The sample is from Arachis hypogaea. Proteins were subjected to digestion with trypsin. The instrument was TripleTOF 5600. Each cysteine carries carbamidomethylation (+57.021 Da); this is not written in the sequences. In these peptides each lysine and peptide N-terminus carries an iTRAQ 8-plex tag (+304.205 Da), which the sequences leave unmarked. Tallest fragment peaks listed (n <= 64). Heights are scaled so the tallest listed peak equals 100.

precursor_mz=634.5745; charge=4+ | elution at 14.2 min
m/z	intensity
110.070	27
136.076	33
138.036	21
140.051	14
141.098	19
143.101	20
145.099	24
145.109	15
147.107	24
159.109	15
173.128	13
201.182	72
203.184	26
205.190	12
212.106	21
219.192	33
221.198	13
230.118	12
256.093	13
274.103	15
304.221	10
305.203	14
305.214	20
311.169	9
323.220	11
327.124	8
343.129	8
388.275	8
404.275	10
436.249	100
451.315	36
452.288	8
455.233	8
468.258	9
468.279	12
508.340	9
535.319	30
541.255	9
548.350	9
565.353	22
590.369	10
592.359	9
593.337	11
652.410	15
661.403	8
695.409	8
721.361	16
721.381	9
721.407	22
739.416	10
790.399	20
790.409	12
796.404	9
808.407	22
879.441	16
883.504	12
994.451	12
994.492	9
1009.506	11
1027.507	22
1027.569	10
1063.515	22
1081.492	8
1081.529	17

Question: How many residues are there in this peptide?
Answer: It contains 21 residues.

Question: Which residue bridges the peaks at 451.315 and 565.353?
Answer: Difference 114.038, in line with asparagine (N) (residue mass 114.043).

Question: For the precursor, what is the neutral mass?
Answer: The value is 2534.269 Da, the product of (m/z − 1.00728) and 4.

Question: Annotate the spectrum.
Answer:
GES-18 internal	256.093
GES internal	274.103
b1	436.249
y1	451.315
b2	535.319
y2	565.353
b4	721.381
y4-18	721.407
y4	739.416
b5-18	790.409
b5	808.407
b6	879.441
b7	994.492
y8-18	1009.506
y8	1027.507
b8-18	1063.515
b8	1081.529

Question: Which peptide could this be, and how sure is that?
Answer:
  MVGESADSVGATVGSGSSSNK (99%)